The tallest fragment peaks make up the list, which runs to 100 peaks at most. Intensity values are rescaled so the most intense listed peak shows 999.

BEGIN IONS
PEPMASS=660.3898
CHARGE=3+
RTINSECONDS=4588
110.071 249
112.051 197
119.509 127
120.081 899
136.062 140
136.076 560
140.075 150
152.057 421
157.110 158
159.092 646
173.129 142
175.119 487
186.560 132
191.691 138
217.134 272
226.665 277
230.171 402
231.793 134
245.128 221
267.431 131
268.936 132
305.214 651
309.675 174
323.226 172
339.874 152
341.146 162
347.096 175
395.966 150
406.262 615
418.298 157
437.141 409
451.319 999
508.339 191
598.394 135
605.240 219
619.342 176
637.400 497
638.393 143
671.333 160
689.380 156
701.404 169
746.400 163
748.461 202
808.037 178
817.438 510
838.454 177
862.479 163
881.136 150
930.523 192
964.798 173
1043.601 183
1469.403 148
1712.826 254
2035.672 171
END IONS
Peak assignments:
451.319: y1 +K[+304.2071]
637.400: y2 +W
406.262: b1 +[+304.2071]-T
746.400: b4 +PDQ
817.438: b5 +A
930.523: b6 +I
1043.601: b7 +L
341.146: int(PDQ)
159.092: Imm-W
305.214: whole tag
Peptide: [+304.2071]-TPDQAILWLWK[+304.2071]
P(correct): 0.99
Modifications: a TMTpro tag on the N-terminus and a TMTpro tag on K11; Mass error: -3.1 ppm; Cleavages seen: 7 of 10; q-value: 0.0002; Stretches of unproven order: P2-Q4, W8-L9

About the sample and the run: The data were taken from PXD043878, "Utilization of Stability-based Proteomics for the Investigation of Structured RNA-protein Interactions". organism=Homo sapiens. Proteins were proteolysed with trypsin. The mass spectrometer used was Orbitrap Exploris 480, with HCD as the fragmentation method.